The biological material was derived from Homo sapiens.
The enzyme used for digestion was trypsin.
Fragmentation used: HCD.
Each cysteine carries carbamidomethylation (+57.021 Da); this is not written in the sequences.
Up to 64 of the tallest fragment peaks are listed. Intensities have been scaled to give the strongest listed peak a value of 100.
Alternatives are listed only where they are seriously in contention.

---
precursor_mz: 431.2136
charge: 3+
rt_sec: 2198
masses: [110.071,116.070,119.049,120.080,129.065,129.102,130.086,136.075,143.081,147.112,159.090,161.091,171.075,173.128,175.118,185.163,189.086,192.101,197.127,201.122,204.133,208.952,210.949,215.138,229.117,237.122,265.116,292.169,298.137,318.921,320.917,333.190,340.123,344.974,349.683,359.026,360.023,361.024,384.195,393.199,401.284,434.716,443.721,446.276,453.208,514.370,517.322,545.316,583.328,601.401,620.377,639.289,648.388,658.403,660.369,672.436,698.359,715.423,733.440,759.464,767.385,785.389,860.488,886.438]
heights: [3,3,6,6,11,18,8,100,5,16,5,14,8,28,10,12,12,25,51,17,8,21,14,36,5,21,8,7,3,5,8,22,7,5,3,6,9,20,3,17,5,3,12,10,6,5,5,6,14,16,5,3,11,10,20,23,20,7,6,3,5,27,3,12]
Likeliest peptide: EIYTSN[+0.9840]HIWK 0.99
Molecular formula: C60H86N14O18 | Monoisotopic mass: 1290.6245 Da | Precursor mass error: -4.2 ppm | From protein: Inositol 1,4,5-trisphosphate-gated calcium channel ITPR2 (ITPR2, Q14571) | Location: 1440-1449 | Taxon: Homo sapiens | Stretches of unproven order: E1-Y3
Matched peaks: 136.075 [Y immonium], 215.138 [a2], 785.389 [y6], 333.190 [y2], 698.359 [y5], 129.102 [y1-H2O], 393.199 [y6++], 147.112 [y1], 583.328 [y4], 886.438 [y7], 443.721 [y7++], 446.276 [y3], 130.086 [y1-NH3], 340.123 [internal SN[+0.9840]H], 292.169 [y4++], 453.208 [internal SN[+0.9840]HI], 767.385 [y6-H2O], 159.090 [W immonium], 349.683 [y5++], 384.195 [y6-H2O++], 110.071 [H immonium], 434.716 [y7-H2O++]